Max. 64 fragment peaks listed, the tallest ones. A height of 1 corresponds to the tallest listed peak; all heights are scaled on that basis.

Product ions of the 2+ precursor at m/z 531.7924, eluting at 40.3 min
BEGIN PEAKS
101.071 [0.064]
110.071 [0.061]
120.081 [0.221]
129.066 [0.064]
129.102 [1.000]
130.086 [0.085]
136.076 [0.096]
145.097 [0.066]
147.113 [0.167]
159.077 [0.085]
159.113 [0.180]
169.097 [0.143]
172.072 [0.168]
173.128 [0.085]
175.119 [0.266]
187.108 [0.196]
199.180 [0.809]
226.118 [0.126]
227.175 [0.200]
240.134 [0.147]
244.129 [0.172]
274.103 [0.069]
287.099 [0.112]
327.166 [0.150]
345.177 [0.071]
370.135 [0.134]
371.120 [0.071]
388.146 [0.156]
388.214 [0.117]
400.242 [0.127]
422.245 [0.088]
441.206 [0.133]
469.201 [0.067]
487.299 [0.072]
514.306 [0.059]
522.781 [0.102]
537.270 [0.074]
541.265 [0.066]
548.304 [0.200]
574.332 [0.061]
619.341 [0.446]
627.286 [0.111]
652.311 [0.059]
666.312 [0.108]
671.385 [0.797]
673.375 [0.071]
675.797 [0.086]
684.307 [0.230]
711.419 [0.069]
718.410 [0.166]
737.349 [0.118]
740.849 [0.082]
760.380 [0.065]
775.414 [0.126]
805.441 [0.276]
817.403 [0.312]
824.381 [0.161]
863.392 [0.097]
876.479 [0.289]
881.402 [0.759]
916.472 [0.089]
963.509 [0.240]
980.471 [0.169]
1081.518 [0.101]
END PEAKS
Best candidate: VSASVAGSGSIK, very strong, 99%
Monoisotopic mass: 1061.5717 Da | Precursor mass error: -1.4 ppm | Share of listed intensity explained: 34% | Cleavages seen: 7 of 11 | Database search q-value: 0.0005 | Precursor neutral mass: 1061.570 Da | Order taken from the database: G7-I11
Peaks accounted for: y1-H2O (129.102); y7 (619.341); y10 (876.479); y9 (805.441); y11 (963.509); y6 (548.304); b2 (187.108); a2 (159.113); y1 (147.113); y8 (718.410); b4-H2O (327.166); b3-H2O (240.134); b2-H2O (169.097); b11 (916.472); y1-NH3 (130.086); b4 (345.177)
Probably co-isolated: LLNGDTVGSAEDM[Oxidation]KK (3+, m/z 531.93): b2 (227.175); y3 (422.245); y4 (537.270); y5 (666.312); y6 (737.349); y7 (824.381); y8 (881.402); y9 (980.471); y10 (1081.518)

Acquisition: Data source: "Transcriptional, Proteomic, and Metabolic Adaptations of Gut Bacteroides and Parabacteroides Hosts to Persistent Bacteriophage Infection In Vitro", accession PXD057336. Digestion enzyme: trypsin. Spectra from Orbitrap Exploris 480, fragmentation method HCD.